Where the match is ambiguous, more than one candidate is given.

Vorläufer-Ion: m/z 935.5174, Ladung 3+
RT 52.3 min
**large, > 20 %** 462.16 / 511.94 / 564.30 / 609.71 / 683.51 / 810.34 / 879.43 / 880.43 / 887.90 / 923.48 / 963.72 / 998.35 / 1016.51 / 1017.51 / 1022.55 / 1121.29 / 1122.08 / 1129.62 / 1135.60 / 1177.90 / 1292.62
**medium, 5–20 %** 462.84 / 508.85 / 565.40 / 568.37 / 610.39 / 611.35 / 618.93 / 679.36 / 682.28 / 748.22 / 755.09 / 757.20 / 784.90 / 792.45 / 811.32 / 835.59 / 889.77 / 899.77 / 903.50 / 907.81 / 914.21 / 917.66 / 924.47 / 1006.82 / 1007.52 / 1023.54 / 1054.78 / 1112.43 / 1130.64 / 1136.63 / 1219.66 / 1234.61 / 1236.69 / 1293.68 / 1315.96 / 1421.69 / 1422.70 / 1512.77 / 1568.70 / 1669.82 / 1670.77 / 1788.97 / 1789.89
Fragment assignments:
| m/z | ion |
|---|---|
| 564.30 | y4 |
| 679.36 | y5 |
| 792.45 | y6 |
| 879.43 | y7 |
| 1016.51 | y8 |
| 508.85 | y8++ |
| 1129.62 | y9 |
| 1292.62 | y10 |
| 1421.69 | y11 |
| 1568.70 | y12 |
| 784.90 | y12++ |
| 1669.82 | y13 |
| 835.59 | y13++ |
| 611.35 | b3 |
| 682.28 | b4 |
| 923.48 | b6 |
| 1022.55 | b7 |
| 511.94 | b7++ |
| 1135.60 | b8 |
| 568.37 | b8++ |
| 1236.69 | b9 |
| 618.93 | b9++ |
| 1512.77 | b11 |
| 757.20 | b11++ |
| 1788.97 | b13 |
| 963.72 | b14++ |
| 1007.52 | b15++ |
| 1121.29 | b17++ |
| 1177.90 | b18++ |
| 1234.61 | b19++ |
| 1315.96 | b20++ |
| 1219.66 | b9-NH3 |
| 683.51 | b10-H2O++ |
| 1054.78 | b16-H2O++ |
| 810.34 | b5 or y20+++ |
| 565.40 | y4 isotope |
| 880.43 | y7 isotope |
| 924.47 | b6 isotope |
| 1017.51 | y8 isotope |
| 1023.54 | b7 isotope |
| 1130.64 | y9 isotope |
| 1136.63 | b8 isotope |
| 1293.68 | y10 isotope |
| 1422.70 | y11 isotope |
| 1670.77 | y13 isotope |
| 1789.89 | b13 isotope |
Candidate peptides: {"[TMT6plex]-FYAAQIVLTFEYLHSLDLIYR": 0.99}
Theoretical neutral mass: 2803.5152 Da | Error: +5.4 ppm | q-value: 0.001 | Precursor neutral mass: 2803.530 Da | Order not fixed by the main ion series: F1-A3, Q5-I6

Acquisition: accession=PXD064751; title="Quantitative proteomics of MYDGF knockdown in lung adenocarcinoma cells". Material from Homo sapiens was analysed. The enzyme used for digestion was trypsin. How were the spectra acquired? On Orbitrap Fusion Lumos, using CID. Fragment m/z values are accurate only to about 0.5.